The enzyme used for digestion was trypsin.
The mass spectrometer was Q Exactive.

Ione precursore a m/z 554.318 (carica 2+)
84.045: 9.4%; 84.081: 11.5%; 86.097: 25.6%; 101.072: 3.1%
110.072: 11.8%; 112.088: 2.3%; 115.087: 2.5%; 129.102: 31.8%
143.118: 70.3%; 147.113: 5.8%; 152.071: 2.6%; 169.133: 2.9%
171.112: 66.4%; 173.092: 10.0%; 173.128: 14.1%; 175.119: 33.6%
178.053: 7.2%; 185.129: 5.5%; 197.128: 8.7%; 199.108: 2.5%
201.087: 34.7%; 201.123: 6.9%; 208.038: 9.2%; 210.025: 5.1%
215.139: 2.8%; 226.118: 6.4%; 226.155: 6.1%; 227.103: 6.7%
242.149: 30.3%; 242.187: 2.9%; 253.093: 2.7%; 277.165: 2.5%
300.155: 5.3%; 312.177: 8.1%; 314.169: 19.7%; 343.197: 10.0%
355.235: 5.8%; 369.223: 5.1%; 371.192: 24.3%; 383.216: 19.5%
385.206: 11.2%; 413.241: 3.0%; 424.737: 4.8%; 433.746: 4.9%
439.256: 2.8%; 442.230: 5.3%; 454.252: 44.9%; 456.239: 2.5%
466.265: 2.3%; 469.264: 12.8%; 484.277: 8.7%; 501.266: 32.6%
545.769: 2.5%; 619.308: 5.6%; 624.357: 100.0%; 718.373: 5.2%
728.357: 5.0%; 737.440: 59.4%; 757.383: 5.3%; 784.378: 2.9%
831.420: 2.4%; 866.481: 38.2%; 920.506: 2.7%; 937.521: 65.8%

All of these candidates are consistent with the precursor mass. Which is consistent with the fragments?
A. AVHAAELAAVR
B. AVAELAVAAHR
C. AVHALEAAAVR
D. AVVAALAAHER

Answer: B, AVAELAVAAHR. Looking at matched b and y ions, we get 4 for A, 16 for B, 4 for C and 4 for D.

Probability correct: 0.99
Peak assignments: 624.357 [y6] | 143.118 [a2] | 171.112 [b2] | 937.521 [y9] | 737.440 [y7] | 454.252 [y4] | 866.481 [y8] | 201.087 [internal AE] | 175.119 [y1] | 242.149 [b3] | 86.097 [Imm-L/I] | 371.192 [b4] | 314.169 [internal AEL] | 383.216 [y3] | 469.264 [y9²⁺] | 110.072 [Imm-H] | 385.206 [internal AELA] | 343.197 [a4] | 173.092 [internal AE-CO] | 84.045 [Imm-E-H2O] | 484.277 [b5] | 312.177 [y2] | 355.235 [internal LAVA] | 185.129 [internal LA] | 300.155 [internal VAE] | 369.223 [y7²⁺] | 433.746 [y8²⁺] | 424.737 [y8-H2O²⁺] | 413.241 [internal VAEL] | 277.165 [y5²⁺] | 112.088 [Imm-R-NH3] | 466.265 [b5-H2O]